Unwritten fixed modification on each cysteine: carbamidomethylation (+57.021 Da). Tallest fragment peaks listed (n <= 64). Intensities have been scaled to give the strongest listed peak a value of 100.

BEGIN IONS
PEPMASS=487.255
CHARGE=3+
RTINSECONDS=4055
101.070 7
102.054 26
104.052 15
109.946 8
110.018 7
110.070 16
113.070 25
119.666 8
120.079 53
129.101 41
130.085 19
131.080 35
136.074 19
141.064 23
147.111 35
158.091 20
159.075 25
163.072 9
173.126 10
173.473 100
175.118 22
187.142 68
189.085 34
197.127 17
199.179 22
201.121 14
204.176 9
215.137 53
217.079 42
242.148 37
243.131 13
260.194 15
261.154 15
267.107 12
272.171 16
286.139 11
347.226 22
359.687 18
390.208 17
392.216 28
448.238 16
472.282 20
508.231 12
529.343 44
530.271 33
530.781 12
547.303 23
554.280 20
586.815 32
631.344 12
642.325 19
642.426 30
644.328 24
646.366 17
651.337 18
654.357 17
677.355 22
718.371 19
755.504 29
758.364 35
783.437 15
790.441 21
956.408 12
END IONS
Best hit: GTELFEHVAESLK (99%)
Mods: none
Calculated monoisotopic mass: 1458.7355 Da
Intensity explained: 33%
Backbone bonds with an ion: 9 of 12
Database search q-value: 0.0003
Residues whose order the peaks leave open: G1-T2, F5-E6, A9-E10
Ions assigned: 102.054 -> imm. E, 110.070 -> imm. H, 120.079 -> imm. F, 129.101 -> y1-H2O, 130.085 -> y1-NH3, 131.080 -> a2, 141.064 -> b2-H2O, 147.111 -> y1, 159.075 -> b2, 260.194 -> y2, 347.226 -> y3, 392.216 -> y7++, 530.271 -> y9++, 547.303 -> y5, 586.815 -> y10++, 642.325 -> y11-H2O++, 646.366 -> y6, 651.337 -> y11++, 783.437 -> y7

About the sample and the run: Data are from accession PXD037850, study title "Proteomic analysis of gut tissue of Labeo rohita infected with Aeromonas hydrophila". Material from Labeo rohita was analysed. The sample: material: intestine tissue; treatment: vehicle (PBS injection); time: 48 hours post infection. enzyme=trypsin. Data were collected with HCD fragmentation on Orbitrap Fusion.